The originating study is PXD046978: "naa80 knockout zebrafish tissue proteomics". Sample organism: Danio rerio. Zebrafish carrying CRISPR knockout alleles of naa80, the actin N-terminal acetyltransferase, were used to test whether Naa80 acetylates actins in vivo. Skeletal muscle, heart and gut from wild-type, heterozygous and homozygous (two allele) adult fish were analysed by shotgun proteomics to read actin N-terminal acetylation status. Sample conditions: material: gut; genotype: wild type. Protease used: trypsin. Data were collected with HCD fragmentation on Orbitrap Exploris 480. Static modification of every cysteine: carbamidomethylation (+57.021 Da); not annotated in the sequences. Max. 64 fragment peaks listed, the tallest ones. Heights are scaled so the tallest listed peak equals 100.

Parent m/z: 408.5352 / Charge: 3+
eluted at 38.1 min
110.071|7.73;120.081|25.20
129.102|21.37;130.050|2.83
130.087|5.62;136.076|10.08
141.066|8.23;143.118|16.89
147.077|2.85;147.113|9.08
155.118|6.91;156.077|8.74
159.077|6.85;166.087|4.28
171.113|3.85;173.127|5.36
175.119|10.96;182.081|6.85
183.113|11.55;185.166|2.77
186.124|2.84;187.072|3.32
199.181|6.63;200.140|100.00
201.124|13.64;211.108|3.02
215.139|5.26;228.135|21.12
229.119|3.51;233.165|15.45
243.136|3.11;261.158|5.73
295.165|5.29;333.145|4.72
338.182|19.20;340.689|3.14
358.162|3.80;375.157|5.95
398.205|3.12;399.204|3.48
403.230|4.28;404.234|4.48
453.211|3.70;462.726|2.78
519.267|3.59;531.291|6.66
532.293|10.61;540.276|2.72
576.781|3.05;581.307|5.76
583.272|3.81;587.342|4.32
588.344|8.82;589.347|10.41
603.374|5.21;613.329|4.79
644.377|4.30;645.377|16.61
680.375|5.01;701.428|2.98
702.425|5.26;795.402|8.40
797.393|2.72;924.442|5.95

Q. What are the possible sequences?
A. ADLEDVKDYR
Estimated confidence: 0.99

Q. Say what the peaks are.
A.
136.076,immonium Y
159.077,a2
175.119,y1
187.072,b2
338.182,y2
340.689,y5²⁺
398.205,y6²⁺
453.211,y3
462.726,y7²⁺
519.267,y8²⁺
576.781,y9²⁺
581.307,y4
680.375,y5
795.402,y6
924.442,y7

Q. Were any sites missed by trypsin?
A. No cut occurred after K7, so the count is 1.

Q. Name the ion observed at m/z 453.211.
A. Peak at m/z 453.211, assigned y3: the last 3 residues (DYR), charge 1+.

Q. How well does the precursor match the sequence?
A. Referenced to the computed m/z of 408.5349, the error is +0.6 ppm.

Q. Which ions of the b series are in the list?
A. b2.